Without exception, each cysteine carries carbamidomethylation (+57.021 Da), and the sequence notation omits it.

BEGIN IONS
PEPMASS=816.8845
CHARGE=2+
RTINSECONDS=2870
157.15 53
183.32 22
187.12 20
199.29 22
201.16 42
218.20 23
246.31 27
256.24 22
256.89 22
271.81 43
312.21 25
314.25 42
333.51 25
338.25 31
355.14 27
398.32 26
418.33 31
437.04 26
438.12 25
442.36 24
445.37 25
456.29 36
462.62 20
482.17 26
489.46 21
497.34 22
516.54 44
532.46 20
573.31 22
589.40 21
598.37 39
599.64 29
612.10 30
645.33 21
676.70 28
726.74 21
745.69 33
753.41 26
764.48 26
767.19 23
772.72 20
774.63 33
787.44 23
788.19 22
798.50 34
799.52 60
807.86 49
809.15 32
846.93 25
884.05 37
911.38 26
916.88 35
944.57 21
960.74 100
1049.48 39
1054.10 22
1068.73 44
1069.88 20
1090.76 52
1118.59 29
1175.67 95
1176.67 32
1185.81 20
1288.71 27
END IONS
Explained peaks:
m/z 960.74: y9
m/z 1175.67: y12
m/z 157.15: y1-H2O
m/z 807.86: precursor-H2O 2+
m/z 201.16: b2
m/z 1176.67: y12 13C
m/z 1118.59: y11
m/z 246.31: y2
m/z 183.32: b2-H2O
m/z 497.34: b5-H2O
m/z 645.33: a7
m/z 532.46: y5
Ranked matches: {"TVAWGGTPSEDQASAR": "99%"}
PTMs: none | Calculated monoisotopic mass: 1631.7540 Da | Precursor mass error: +0.3 ppm | Share of listed intensity explained: 26% | Bonds covered: 6 of 15 | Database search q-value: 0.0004 | From protein: Uncharacterized protein (DR_2310, Q9RS17) | Species: Deinococcus radiodurans | Order taken from the database: T1-V2, A3-W4, G6-T7, P8-D11, Q12-S14, A15-R16

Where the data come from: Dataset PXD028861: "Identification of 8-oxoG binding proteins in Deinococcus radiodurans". The specimen is from Deinococcus radiodurans R1 = ATCC 13939 = DSM 20539. Digestion protease: trypsin. For these spectra the fragmentation method was HCD. Expect fragment mass errors of up to 0.5 m/z.